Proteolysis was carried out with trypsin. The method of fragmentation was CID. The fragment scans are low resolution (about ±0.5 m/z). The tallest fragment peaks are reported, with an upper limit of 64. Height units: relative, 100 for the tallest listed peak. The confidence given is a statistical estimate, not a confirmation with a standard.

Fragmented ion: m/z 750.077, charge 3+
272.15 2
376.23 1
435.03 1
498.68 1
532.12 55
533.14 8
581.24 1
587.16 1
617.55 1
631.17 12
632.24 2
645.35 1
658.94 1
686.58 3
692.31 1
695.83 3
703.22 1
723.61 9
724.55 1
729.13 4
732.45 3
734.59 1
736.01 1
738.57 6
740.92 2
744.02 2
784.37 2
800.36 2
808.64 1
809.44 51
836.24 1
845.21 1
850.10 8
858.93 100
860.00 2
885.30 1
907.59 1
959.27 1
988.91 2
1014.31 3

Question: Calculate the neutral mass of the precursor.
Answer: 2247.209 Da, i.e. (m/z − 1.00728) × 3.

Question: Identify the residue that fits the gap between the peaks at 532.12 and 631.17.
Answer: The two peaks differ by 99.05; this matches valine (V), residue mass 99.07.

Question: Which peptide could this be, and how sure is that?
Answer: [+229.1629]-LNVDLTEFQTNLVPYPR [0.99]

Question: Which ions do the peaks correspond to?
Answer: y2 (272.15), y4 (532.12), y5 (631.17), b7 (1014.31), b10(2+) (695.83), b12(2+) (809.44), b13(2+) (858.93), b15(2+) (988.91), y12-H2O(2+) (723.61), b12-H2O(2+) (800.36), b13-H2O(2+) (850.10), y4+i (533.14), y5+i (632.24)

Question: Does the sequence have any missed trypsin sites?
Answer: None were missed.